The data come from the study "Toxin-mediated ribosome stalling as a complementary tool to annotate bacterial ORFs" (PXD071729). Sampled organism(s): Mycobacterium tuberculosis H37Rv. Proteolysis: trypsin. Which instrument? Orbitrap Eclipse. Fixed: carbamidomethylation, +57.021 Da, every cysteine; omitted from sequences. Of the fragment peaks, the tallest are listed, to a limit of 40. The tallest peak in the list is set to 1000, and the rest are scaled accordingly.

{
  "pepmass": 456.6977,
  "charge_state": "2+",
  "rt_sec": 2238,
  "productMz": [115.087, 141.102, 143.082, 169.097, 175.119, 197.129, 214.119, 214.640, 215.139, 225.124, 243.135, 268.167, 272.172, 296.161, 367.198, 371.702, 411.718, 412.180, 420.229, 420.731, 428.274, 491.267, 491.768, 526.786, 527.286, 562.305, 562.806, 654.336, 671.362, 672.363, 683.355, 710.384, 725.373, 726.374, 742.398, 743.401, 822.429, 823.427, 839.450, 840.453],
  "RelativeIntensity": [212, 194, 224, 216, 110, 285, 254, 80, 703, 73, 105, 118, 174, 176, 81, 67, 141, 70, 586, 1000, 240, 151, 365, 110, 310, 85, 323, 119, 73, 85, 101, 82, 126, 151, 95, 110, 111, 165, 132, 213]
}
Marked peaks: 175.119 -> y1
Ranking:
1. DDVNYMR: 0.60
Neutral mass: 911.381 Da
Likely interfering peptide: ELAAAAPAGADRPR/3 at m/z 455.91, with 243.135 -> b2; 272.172 -> y2; 428.274 -> y3; 527.286 -> b6; 671.362 -> y6; 742.398 -> y7; 823.427 -> b10; 839.450 -> y8